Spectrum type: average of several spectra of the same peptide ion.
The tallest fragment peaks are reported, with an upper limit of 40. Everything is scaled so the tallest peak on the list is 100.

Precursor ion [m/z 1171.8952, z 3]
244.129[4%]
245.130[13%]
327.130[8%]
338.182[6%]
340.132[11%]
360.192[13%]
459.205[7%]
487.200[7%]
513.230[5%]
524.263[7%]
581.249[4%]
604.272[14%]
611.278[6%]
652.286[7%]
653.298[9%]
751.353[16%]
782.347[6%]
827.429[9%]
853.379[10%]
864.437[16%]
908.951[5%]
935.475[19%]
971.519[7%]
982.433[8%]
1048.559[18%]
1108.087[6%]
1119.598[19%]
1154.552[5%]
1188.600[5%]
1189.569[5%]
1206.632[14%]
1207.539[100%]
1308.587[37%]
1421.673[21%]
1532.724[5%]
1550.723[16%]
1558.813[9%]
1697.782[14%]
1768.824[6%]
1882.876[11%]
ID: WQHEAVIALASPDNVNAFELTPQEAEEWYR
Probability correct: 99%
Modifications: none
Formula: C159H229N41O50
Matched intensity: 78%
Backbone bonds with an ion: 21 of 29
Fragment ions:
- int(PDN), 327.130
- y2, 338.182
- y3, 524.263
- b4, 581.249
- y9²⁺, 604.272
- int(PDNVNA), 611.278
- b5, 652.286
- y4, 653.298
- b6, 751.353
- y5, 782.347
- y6, 853.379
- b7, 864.437
- b17²⁺, 908.951
- b8, 935.475
- y7, 982.433
- b9, 1048.559
- b10, 1119.598
- b11, 1206.632
- y9, 1207.539
- y10, 1308.587
- y11, 1421.673
- y12, 1550.723
- y13, 1697.782
- y14, 1768.824
- y15, 1882.876

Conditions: Organism: Escherichia coli. Fragmentation technique: HCD.